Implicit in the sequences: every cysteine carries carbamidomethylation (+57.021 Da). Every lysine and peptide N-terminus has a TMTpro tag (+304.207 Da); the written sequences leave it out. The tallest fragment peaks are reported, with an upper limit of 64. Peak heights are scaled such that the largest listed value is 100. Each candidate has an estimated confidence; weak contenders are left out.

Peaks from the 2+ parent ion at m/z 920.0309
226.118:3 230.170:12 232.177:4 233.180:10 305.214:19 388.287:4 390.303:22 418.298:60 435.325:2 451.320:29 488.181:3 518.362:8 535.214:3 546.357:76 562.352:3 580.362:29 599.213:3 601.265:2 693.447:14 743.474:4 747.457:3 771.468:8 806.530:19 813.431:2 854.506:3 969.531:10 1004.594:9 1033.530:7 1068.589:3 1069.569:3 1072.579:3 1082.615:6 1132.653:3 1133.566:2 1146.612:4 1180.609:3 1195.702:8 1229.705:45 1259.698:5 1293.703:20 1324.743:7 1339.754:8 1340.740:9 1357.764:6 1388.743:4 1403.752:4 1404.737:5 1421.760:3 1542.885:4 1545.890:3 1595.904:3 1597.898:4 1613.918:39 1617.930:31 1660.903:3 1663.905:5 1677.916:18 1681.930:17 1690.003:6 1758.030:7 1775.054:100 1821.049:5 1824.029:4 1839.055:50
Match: IQPQM(ox)DLIEK (99%)
Theoretical neutral mass: 1838.0469 Da | Precursor error: +0.2 ppm | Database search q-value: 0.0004 | Source protein: protein-ribulosamine 3-kinase (FN3KRP, A0A9F2R1Y6) | Residues: 173-182 | Observed mass: 1838.047 Da | Order not shown by the fragments: P3-Q4, M5-D6
Fragment ions:
451.320  y_1
580.362  y_2
693.447  y_3
806.530  y_4
1068.589  y_6
1293.703  y_8
1421.760  y_9
418.298  b_1
546.357  b_2
771.468  b_4
1033.530  b_6
1146.612  b_7
1259.698  b_8
1388.743  b_9
562.352  y_2-H2O
1004.594  y_6-CH4SO
1132.653  y_7-CH4SO
1229.705  y_8-CH4SO
1357.764  y_9-CH4SO
1403.752  y_9-H2O
1404.737  y_9-NH3
854.506  b_5-CH4SO
969.531  b_6-CH4SO
1082.615  b_7-CH4SO
1195.702  b_8-CH4SO
1324.743  b_9-CH4SO
390.303  a_1
518.362  a_2
743.474  a_4
1839.055  parent
488.181  internal PQM(ox)D
601.265  internal PQM(ox)DL
305.214  cleaved tag

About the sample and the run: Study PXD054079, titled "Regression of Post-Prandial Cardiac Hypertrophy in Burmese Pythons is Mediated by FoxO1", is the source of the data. The sample comes from Python bivittatus. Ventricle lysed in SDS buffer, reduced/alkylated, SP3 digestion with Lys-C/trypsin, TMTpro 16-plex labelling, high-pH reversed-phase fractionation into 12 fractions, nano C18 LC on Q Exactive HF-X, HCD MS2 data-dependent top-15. The peptides result from digestion with trypsin. The peptides were measured on Q Exactive HF-X. Note that fragments of known charge are reported as if singly charged.